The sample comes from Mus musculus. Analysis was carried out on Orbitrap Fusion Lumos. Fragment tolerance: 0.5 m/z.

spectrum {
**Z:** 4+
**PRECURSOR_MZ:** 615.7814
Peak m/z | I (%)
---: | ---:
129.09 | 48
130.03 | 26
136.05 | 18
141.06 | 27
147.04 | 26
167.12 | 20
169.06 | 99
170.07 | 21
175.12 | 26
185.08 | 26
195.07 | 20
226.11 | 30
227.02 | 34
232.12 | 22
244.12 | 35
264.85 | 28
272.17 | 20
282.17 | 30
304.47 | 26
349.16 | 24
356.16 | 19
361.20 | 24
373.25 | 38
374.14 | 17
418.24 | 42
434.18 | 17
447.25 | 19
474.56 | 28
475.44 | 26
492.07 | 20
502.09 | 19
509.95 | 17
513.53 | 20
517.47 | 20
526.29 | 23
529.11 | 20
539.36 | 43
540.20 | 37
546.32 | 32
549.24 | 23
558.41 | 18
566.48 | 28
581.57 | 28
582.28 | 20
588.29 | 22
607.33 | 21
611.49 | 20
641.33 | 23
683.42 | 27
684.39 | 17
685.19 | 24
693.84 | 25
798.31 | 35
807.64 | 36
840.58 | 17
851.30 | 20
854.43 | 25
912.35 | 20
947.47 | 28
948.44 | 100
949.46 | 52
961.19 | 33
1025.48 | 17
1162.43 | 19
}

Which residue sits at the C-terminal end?
It is arginine (R).

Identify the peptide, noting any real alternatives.
KDEPS[Phospho]PLNLSHHNLDHQGEGR
Probability correct: 98%
Next best: none

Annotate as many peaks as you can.
175.12 y1 | 226.11 b2-H2O | 232.12 y2 | 244.12 b2 | 356.16 b3-NH3 | 361.20 y3 | 373.25 b3 | 418.24 y4 | 513.53 y9++ | 546.32 y5 | 581.57 b10++ or y10++ | 611.49 parent-H2O++++ | 683.42 y6 | 693.84 y12++ | 798.31 y7 | 807.64 y14++ | 840.58 b15-H3PO4++ | 912.35 y16++ | 1025.48 y9 | 1162.43 y10

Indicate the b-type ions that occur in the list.
b2 and b3.

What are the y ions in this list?
y1, y2, y3, y4, y5, y6, y7, y9, y10, y12, y14 and y16.